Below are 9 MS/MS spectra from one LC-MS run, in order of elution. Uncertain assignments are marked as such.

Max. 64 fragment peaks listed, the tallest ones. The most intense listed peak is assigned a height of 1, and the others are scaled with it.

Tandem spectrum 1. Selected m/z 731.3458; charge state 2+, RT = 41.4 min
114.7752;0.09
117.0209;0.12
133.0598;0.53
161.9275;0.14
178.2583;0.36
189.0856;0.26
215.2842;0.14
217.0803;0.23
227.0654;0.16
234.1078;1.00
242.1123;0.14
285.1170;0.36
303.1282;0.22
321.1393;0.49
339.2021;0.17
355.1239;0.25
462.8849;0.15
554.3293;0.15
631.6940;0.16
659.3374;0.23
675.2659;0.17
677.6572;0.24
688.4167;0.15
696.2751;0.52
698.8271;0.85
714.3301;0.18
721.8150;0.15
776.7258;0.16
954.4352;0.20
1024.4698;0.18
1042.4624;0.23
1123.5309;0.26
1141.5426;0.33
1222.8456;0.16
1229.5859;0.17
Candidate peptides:
1. EDQTNSKPAAVSTN, probability 0.90
Formula: C58H96N18O26 | Mass error: +1.9 ppm | Matched intensity: 51% | Measured neutral mass: 1460.677 Da
Labelled peaks:
y_1 +N: 133.06
y_2 +T: 234.11
y_3 +S: 321.14
y_7: 659.34
b_6: 675.27
b_10: 1042.46
b_11 +V: 1141.54
y_3-H2O: 303.13
b_2-H2O: 227.07
b_3-H2O: 355.12
b_10-H2O: 1024.47
b_11-H2O: 1123.53
a_2: 217.08
int(ST): 189.09
int(PAAV): 339.20

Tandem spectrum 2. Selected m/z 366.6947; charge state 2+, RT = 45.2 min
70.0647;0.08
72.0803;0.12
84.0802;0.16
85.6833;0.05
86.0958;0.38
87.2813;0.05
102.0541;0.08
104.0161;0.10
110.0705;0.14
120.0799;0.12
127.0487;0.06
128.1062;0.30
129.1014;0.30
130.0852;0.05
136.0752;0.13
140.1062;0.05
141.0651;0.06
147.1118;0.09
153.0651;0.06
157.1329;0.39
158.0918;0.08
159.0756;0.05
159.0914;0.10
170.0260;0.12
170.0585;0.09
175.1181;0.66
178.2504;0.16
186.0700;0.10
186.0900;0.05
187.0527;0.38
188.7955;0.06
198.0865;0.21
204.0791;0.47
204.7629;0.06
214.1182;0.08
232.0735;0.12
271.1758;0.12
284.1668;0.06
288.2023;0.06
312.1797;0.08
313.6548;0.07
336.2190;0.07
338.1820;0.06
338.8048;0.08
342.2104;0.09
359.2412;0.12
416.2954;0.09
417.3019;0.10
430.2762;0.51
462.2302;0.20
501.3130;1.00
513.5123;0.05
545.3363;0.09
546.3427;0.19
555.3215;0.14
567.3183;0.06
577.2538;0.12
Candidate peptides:
1. GC[+71.0371]AAALR, probability 0.90
Measured neutral mass: 731.375 Da
Labelled peaks:
y_1 +R: 175.12
y_2 +L: 288.20
y_3 +A: 359.24
y_4 +A: 430.28
y_5 +A: 501.31
y_6(2+) +C[+71.0371]: 338.18
b_2 +GC[+71.0371]: 232.07
y_1-NH3: 158.09
y_2-NH3: 271.18
y_3-NH3: 342.21
a_2: 204.08
int(AAA): 214.12
immonium L/I: 86.10

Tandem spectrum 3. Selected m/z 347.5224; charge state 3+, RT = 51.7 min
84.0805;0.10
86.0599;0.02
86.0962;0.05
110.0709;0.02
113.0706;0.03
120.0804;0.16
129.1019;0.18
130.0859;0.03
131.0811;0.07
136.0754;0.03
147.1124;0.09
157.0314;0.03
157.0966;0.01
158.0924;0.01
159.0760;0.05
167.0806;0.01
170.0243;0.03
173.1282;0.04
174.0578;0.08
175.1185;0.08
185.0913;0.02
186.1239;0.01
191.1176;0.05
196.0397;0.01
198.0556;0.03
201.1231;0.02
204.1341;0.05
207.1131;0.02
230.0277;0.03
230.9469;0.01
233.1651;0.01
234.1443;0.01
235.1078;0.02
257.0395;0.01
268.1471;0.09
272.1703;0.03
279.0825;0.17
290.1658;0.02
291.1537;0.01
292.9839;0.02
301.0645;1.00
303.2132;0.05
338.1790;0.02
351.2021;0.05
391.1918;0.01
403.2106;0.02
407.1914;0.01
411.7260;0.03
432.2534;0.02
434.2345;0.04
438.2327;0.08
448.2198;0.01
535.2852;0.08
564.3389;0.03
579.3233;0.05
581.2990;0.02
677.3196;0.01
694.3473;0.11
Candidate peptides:
1. AFKDFEKR, probability 0.99
Formula: C48H73N13O13 | Mass error: +0.3 ppm | Matched intensity: 21% | Measured neutral mass: 1039.545 Da
Labelled peaks:
y_1 +R: 175.12
y_2 +K: 303.21
y_3 +E: 432.25
y_4 +F: 579.32
y_4(2+): 290.17
y_5 +D: 694.35
y_6(2+) +K: 411.73
y_1-NH3: 158.09
y_5-NH3: 677.32
y_6-NH3(2+): 403.21
a_2: 191.12
immonium K-NH3: 84.08
immonium F: 120.08

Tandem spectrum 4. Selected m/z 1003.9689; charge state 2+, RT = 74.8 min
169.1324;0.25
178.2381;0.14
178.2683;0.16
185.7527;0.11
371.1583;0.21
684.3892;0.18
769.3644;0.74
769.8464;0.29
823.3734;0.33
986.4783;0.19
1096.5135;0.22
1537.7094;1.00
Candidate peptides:
1. DASPVPSEQSSVSSAMSNVK, probability 0.60
Measured neutral mass: 2005.923 Da
Labelled peaks:
y_11: 1096.51
y_15: 1537.71
y_15(2+): 769.36
b_4: 371.16

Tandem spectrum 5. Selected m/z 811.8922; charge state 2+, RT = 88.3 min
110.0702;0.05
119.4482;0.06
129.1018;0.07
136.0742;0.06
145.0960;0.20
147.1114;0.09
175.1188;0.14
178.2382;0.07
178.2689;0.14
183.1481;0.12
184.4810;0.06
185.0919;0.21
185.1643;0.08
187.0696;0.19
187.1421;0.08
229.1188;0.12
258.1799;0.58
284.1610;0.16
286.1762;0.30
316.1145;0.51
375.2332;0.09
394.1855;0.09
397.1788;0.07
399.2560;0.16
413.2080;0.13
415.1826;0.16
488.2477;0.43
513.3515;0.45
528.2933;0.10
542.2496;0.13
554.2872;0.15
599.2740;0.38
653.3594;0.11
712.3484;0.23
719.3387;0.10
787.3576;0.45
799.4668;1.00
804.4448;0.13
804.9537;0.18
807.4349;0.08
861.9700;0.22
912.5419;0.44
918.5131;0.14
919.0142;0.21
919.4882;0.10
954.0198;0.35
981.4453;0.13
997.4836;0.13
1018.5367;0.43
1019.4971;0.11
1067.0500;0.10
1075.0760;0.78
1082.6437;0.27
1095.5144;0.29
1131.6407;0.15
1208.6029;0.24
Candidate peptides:
1. DAEVLNC[+71.0371]MTTVVEK, probability 0.90
Measured neutral mass: 1621.770 Da
Labelled peaks:
y_1 +K: 147.11
y_7: 807.43
y_9 +NC[+71.0371]: 1095.51
y_10 +L: 1208.60
b_2 +DA: 187.07
b_3 +E: 316.11
b_4 +V: 415.18
y_1-H2O: 129.10
b_4-H2O: 397.18

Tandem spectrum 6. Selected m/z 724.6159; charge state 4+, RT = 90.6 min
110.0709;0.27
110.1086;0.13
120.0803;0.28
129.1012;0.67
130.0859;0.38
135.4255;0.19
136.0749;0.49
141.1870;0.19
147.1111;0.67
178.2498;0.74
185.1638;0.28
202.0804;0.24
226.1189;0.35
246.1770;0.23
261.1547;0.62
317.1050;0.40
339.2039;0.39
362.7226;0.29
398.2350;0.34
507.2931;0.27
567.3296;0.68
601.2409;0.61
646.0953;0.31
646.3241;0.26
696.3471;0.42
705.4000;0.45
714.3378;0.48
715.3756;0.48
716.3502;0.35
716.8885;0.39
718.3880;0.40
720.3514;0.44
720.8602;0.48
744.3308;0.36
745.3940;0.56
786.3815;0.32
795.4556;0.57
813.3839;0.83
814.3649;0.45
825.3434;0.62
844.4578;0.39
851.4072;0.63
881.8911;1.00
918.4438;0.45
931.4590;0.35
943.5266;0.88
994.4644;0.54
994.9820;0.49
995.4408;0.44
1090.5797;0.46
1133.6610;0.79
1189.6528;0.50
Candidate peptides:
1. SNDFHIAGESYAGHYIPQIAHEIVVK, probability 0.90
Formula: C132H195N35O39 | Mass error: -0.2 ppm | Matched intensity: 45% | Measured neutral mass: 2894.434 Da
Labelled peaks:
y_1 +K: 147.11
y_2 +V: 246.18
y_6(2+): 362.72
y_7 +A: 795.46
y_7(2+): 398.24
y_10 +PQI: 1133.66
y_10(2+): 567.33
y_12(2+) +YI: 705.40
b_2 +SN: 202.08
b_3 +D: 317.11
b_5 +FH: 601.24
b_15(2+): 825.34
b_16(2+) +I: 881.89
b_18(2+) +PQ: 994.46
b_22(3+): 813.38
y_1-H2O: 129.10
y_1-NH3: 130.09
precursor-NH3(4+): 720.35
immonium H: 110.07
immonium F: 120.08
immonium Y: 136.07

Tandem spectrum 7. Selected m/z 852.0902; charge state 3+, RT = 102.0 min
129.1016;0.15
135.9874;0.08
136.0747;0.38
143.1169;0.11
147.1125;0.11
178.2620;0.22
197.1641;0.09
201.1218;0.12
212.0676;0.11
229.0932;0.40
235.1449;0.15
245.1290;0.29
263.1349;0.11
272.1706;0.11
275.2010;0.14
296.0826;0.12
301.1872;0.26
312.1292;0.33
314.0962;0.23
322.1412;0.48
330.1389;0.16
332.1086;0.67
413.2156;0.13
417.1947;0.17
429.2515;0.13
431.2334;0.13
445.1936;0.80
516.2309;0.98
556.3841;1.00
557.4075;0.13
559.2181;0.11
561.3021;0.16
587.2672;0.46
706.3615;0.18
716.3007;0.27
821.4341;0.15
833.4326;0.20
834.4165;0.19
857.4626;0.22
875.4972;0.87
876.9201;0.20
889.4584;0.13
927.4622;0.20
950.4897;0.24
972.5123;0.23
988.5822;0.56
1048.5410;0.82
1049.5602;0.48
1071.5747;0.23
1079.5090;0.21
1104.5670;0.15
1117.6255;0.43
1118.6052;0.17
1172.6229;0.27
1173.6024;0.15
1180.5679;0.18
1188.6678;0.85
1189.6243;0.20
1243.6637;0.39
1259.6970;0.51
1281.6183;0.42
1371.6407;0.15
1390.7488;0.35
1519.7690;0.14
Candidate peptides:
1. NNTEPFVSFQFATVDELTNKPR, probability 0.99
Formula: C114H172N30O37 | Mass error: -0.5 ppm | Matched intensity: 25% | Measured neutral mass: 2553.249 Da
Labelled peaks:
y_2 +PR: 272.17
y_7(2+): 429.25
y_8 +D: 972.51
y_9 +V: 1071.57
y_10 +T: 1172.62
y_11 +A: 1243.66
y_12 +F: 1390.75
y_14(2+) +FQ: 833.43
y_18(2+): 1048.54
b_2 +NN: 229.09
b_3 +T: 330.14
y_19-NH3(2+): 1104.57
b_2-NH3: 212.07
b_3-H2O: 312.13
int(TVDE): 445.19

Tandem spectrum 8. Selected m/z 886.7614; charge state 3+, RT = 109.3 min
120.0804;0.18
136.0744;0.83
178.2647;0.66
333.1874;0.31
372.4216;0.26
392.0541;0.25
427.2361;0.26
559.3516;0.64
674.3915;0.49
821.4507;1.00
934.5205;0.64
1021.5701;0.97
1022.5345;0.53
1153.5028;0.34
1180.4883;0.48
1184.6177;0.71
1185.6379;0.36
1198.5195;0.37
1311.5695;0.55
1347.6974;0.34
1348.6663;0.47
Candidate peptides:
1. ENTDENAHSSLIYYSLFDLIASR, probability 0.90
Formula: C117H176N30O41 | Mass error: +0.5 ppm | Matched intensity: 71% | Measured neutral mass: 2657.262 Da
Labelled peaks:
y_3 +ASR: 333.19
y_5 +LI: 559.35
y_6 +D: 674.39
y_7 +F: 821.45
y_8 +L: 934.52
y_9 +S: 1021.57
y_10 +Y: 1184.62
y_11 +Y: 1347.70
b_11: 1198.52
b_12 +I: 1311.57
b_11-H2O: 1180.49
immonium F: 120.08
immonium Y: 136.07

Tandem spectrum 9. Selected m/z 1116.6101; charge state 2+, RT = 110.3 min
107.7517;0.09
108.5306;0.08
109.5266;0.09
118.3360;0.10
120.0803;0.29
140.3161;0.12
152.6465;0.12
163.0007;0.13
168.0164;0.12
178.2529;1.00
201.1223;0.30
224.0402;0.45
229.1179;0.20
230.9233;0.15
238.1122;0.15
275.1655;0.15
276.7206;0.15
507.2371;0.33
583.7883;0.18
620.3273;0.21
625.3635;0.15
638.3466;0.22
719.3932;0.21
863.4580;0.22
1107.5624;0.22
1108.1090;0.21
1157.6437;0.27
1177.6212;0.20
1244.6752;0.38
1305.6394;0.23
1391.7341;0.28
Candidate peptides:
1. SIISQLAQFSPDIIVIGTSDK, probability 0.90
Formula: C100H166N24O33 | Mass error: +0.3 ppm | Matched intensity: 37% | Measured neutral mass: 2231.206 Da
Labelled peaks:
y_5: 507.24
y_6 +I: 620.33
y_7 +V: 719.39
y_11: 1157.64
y_12 +S: 1244.68
y_13 +F: 1391.73
b_2 +SI: 201.12
b_6-NH3: 625.36
precursor-NH3(2+): 1108.11
immonium F: 120.08

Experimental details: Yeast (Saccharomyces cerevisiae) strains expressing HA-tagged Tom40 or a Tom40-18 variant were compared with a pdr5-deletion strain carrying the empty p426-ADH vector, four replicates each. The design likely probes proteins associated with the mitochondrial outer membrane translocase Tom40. Recorded for this sample: organism: Saccharomyces cerevisiae. Digested with trypsin. Precursors were fragmented using HCD.